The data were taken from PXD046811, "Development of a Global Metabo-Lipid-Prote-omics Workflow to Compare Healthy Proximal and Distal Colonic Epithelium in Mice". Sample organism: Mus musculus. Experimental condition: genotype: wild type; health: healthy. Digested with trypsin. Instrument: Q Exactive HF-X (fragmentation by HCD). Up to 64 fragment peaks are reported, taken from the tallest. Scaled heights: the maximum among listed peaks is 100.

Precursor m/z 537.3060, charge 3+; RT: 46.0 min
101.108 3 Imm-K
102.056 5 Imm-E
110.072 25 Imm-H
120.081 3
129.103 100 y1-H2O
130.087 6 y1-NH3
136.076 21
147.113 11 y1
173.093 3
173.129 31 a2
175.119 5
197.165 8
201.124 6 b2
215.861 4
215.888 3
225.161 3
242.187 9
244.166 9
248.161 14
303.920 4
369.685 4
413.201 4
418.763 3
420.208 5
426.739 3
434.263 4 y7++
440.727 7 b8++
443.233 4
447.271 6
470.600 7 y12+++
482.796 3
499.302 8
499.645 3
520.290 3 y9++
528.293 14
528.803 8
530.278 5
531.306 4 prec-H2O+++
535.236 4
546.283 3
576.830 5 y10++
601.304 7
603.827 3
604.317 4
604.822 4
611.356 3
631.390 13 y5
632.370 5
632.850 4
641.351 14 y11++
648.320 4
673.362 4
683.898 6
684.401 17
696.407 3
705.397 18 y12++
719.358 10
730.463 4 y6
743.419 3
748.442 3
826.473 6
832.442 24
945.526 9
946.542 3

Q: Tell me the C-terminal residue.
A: Lysine, i.e. K.

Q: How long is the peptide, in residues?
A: Peptide length = 14 residues.

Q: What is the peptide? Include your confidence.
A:
1. SIKELGDHVTNLRK - 99%